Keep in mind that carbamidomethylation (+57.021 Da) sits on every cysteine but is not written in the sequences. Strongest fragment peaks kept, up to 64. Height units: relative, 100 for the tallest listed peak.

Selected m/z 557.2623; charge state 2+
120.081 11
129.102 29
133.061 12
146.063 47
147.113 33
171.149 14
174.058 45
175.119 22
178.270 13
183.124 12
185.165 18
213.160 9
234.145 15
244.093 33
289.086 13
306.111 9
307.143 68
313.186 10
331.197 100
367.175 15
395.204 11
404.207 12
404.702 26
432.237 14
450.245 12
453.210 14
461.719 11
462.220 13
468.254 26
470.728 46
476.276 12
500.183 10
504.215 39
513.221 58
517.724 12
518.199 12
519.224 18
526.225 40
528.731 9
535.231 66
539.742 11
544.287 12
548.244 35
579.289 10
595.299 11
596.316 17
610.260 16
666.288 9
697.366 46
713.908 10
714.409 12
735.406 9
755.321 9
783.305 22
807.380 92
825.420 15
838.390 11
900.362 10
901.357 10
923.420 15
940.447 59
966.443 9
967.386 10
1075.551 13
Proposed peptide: FQRYPDCK
Confidence: 99%
Modified residues: only the fixed ones
Chemical formula: C49H72N14O14S
Mass error: +2.5 ppm
Intensity explained: 20%
Bond coverage: 6 of 7
Protein match: Cysteine sulfinic acid decarboxylase (Csad, Q9DBE0)
Protein positions: 165-172
Measured neutral mass: 1112.510 Da
Order not fixed by the main ion series: P5-D6
Annotation:
  120.081 imm F
  129.102 y1-H2O
  147.113 y1
  307.143 y2
  432.237 b3
  519.224 y4
  595.299 b4
  807.380 b6
  838.390 y6
  966.443 y7

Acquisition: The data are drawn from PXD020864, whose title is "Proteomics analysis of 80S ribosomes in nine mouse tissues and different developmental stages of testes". Sample from Mus musculus. Experimental condition: material: liver; time: adult; extract: 80S ribosome (monosome) proteins. The proteins were cleaved with trypsin. Instrument = Orbitrap Fusion Lumos; fragmentation = HCD.